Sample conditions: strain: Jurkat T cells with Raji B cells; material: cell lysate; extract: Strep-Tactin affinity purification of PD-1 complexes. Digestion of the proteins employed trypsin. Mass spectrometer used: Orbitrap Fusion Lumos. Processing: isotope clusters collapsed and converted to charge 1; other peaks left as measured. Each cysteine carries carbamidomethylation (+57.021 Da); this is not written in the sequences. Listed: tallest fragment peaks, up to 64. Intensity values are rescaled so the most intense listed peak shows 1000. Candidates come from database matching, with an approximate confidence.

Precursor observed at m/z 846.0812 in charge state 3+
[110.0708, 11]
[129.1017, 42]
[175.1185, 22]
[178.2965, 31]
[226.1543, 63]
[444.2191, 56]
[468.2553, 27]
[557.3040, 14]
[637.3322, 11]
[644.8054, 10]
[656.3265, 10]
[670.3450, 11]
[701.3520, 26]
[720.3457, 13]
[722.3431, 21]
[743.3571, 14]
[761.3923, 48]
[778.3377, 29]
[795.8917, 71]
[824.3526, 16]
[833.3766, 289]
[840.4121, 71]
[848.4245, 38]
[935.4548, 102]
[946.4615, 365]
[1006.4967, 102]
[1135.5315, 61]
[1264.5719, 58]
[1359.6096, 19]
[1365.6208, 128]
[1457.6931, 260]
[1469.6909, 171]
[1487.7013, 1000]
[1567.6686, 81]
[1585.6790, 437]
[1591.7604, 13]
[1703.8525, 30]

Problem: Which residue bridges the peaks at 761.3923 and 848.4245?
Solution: The separation is 87.0322, consistent with serine (S) at residue mass 87.0320.

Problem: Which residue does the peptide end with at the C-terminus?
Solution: It is arginine (R).

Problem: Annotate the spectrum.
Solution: y1 +R = 175.1185; y4 +PGD = 444.2191; y5 +L = 557.3040; y7 +GF = 761.3923; y8 +S = 848.4245; y9 +S = 935.4548; y10 +A = 1006.4967; y11 +E = 1135.5315; y12 +E = 1264.5719; y13 +T = 1365.6208; y15^2 +PK = 795.8917; y16 +I = 1703.8525; b4 = 468.2553; b7 +SYD = 833.3766; b8 +I = 946.4615; b12^2 = 701.3520; parent-NH3^3 = 840.4121; int. PKTEEA = 656.3265

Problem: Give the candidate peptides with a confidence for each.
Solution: RPVDSYDIPKTEEASSGFLPGDR (prob. 99%)

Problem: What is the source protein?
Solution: LIM domain only protein 7 (LMO7, Q8WWI1), residues 1396 to 1418.

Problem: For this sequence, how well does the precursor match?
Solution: The theoretical m/z is 846.0820, which gives an error of -0.9 ppm.

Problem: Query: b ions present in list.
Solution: b4, b7, b8 and b12.

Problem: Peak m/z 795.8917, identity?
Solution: The ion y15^2 accounts for m/z 795.8917: the last 15 residues (PKTEEASSGFLPGDR), charge 2+.